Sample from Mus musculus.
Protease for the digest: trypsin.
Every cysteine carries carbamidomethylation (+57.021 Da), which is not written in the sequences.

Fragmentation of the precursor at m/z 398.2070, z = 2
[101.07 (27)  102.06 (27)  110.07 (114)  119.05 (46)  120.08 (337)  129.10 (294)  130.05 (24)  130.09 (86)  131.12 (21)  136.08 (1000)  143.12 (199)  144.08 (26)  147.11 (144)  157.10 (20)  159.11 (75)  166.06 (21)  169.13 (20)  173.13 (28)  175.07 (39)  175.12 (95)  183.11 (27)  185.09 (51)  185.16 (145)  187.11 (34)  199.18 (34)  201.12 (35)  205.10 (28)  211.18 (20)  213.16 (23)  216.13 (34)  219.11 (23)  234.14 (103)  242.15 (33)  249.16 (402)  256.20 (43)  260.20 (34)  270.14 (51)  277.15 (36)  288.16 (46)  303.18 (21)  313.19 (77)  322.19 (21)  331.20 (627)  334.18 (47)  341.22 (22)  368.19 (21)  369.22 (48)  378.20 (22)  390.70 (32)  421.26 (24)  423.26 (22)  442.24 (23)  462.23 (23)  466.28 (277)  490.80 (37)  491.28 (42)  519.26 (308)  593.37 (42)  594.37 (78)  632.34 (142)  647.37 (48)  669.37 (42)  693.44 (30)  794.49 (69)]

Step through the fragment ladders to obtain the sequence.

From precursor m/z 398.2070 and charge 2+, the neutral mass comes to 794.399 Da.

The y ladder begins at 19.018 (water plus a proton) and is read from the C-terminus:
y1 147.11: +128.09 = K
y2 234.14: +87.03 = S
y3 331.20: +97.06 = P
y4 462.23: +131.03 = M
y5 519.26: +57.03 = G
y6 632.34: +113.08 = L/I
Spacing between the final y ion and MH+: 163.07 = Y

Reading the b ions from the N-terminus, with a proton (1.007) as the start:
b2 277.15: +276.14 = maybe L/I + Y; order not shown
b3 334.18: +57.03 = G

So the match is YLGMPSK, and its mass works out to 794.400 Da. The mass differences alone cannot distinguish L from I.

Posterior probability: 99%
Ion assignments: y1-H2O = 129.10, y1-NH3 = 130.09, immonium Y = 136.08, y1 = 147.11, PS-CO internal = 157.10, PS internal = 185.09, y2-H2O = 216.13, y2 = 234.14, a2 = 249.16, b2 = 277.15, y3-H2O = 313.19, y3 = 331.20, b3 = 334.18, y4 = 462.23, y5 = 519.26, y6 = 632.34
Likely interfering peptide: VISVTVKPPPR (3+), giving y1 = 175.12, b2 = 213.16, y4 = 466.28, y5 = 594.37, y6 = 693.44, y7 = 794.49